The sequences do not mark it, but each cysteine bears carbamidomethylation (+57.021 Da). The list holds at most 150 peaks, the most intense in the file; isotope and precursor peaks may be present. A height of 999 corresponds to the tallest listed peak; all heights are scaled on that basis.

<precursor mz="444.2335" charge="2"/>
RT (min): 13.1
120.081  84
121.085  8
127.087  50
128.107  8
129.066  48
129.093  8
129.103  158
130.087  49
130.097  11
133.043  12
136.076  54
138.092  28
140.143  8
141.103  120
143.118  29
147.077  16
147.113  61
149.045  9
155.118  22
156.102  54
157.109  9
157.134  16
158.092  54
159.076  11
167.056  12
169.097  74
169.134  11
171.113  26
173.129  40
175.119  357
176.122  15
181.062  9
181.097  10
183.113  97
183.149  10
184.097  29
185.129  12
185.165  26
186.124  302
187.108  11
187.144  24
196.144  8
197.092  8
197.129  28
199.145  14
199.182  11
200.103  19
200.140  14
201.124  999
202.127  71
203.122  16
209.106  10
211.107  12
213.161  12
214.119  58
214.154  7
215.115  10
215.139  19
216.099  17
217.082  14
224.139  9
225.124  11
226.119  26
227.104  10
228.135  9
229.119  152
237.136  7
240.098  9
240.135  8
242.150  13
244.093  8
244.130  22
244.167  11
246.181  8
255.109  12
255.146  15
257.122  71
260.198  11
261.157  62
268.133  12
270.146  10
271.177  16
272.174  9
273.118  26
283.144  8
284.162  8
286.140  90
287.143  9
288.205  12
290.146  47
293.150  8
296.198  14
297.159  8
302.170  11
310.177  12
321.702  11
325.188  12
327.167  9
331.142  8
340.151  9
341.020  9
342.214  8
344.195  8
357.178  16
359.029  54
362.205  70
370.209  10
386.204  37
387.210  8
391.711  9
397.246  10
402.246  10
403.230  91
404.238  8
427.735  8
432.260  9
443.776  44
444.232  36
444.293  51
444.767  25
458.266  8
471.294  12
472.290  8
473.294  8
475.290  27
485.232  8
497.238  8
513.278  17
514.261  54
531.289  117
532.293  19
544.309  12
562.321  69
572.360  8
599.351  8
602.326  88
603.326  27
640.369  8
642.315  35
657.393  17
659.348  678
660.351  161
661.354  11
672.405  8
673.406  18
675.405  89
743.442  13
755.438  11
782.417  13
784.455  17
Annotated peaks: 175.12 y1, 290.15 y2, 403.23 y3, 531.29 y4, 602.33 y5, 659.35 y6, 229.12 b2, 286.14 b3, 357.18 b4, 485.23 b5, 157.11 y1-H2O, 158.09 y1-NH3, 273.12 y2-NH3, 386.20 y3-NH3, 513.28 y4-H2O, 514.26 y4-NH3, 293.15 y5-NH3^2+, 642.32 y6-NH3, 211.11 b2-H2O, 268.13 b3-H2O, 201.12 a2, 444.23 parent^2+, 129.07 int. GA, 143.12 int. LG-CO, 171.11 int. LG, 200.10 int. AQ, 214.15 int. QL-CO, 242.15 int. QL, 257.12 int. GAQ, 370.21 int. LGAQ, 176.12 y1 iso1, 202.13 a2 iso1, 287.14 b3 iso1, 387.21 y3-NH3 iso1, 404.24 y3 iso1, 532.29 y4 iso1, 603.33 y5 iso1, 660.35 y6 iso1, 661.35 y6 iso2
Proposed sequence: DLGAQLDR (confidence 99%)
Elemental formula: C36H62N12O14; Calculated monoisotopic mass: 886.4508 Da; Mass error: +1.8 ppm; Intensity explained: 56%; Backbone bonds with an ion: 6 of 7; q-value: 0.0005

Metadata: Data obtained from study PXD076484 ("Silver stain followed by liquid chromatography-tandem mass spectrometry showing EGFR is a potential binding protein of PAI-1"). The sample under study is from Homo sapiens. The study sought proteins binding plasminogen activator inhibitor-1 (PAI-1, SERPINE1) in human pancreatic ductal adenocarcinoma cells. Flag-tagged PAI-1 was immunoprecipitated from Panc-1 cells, separated by gel with silver staining, and analysed by LC-MS/MS; EGFR emerged as a candidate binding partner. Proteins were cut into peptides with trypsin. Acquisition details: instrument Q Exactive Plus, fragmentation HCD.